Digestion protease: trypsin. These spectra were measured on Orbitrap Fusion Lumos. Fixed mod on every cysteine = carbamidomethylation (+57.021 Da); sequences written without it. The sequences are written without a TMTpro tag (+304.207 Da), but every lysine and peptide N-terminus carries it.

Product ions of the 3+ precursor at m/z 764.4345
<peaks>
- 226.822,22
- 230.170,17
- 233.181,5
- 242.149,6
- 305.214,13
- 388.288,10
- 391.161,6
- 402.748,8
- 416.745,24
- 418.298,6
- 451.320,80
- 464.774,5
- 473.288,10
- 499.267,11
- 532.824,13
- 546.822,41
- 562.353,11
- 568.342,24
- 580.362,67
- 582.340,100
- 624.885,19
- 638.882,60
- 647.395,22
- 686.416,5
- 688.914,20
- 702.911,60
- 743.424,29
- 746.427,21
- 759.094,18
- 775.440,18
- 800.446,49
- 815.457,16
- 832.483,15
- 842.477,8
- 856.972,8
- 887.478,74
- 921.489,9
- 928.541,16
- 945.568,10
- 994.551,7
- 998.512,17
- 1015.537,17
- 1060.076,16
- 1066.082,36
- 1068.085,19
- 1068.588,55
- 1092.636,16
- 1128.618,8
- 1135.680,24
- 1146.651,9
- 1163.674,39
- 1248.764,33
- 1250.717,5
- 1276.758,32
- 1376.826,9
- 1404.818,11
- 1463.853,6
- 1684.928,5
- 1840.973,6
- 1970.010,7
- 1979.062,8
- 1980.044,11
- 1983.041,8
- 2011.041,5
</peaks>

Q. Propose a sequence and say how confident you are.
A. IREEIFALQSGYEK
Conf.: high, 99%

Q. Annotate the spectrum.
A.
- 242.149: internal LQ
- 305.214: cleaved tag
- 416.745: b(4)^2
- 418.298: b(1)
- 451.320: y(1)
- 464.774: b(5)-17^2
- 473.288: b(5)^2
- 499.267: y(6)-18^2
- 546.822: b(6)^2
- 562.353: y(2)-18
- 580.362: y(2)
- 582.340: b(7)^2
- 638.882: b(8)^2
- 686.416: b(3)-17
- 702.911: b(9)^2
- 743.424: y(3)
- 746.427: b(10)^2
- 800.446: y(4)
- 815.457: b(4)-17
- 832.483: b(4)
- 887.478: y(5)
- 928.541: b(5)-17
- 945.568: b(5)
- 998.512: y(6)-17
- 1015.537: y(6)
- 1092.636: b(6)
- 1128.618: y(7)
- 1135.680: a(7)
- 1146.651: b(7)-17
- 1163.674: b(7)
- 1248.764: a(8)
- 1276.758: b(8)
- 1376.826: a(9)
- 1404.818: b(9)
- 1840.973: b(13)

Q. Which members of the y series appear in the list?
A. y1, y2, y3, y4, y5, y6 and y7.

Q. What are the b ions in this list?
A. b1, b4, b5, b6, b7, b8, b9, b10 and b13.

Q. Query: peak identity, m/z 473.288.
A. The peak at m/z 473.288 belongs to b(5)^2, i.e. the first 5 residues (IREEI), charge 2+.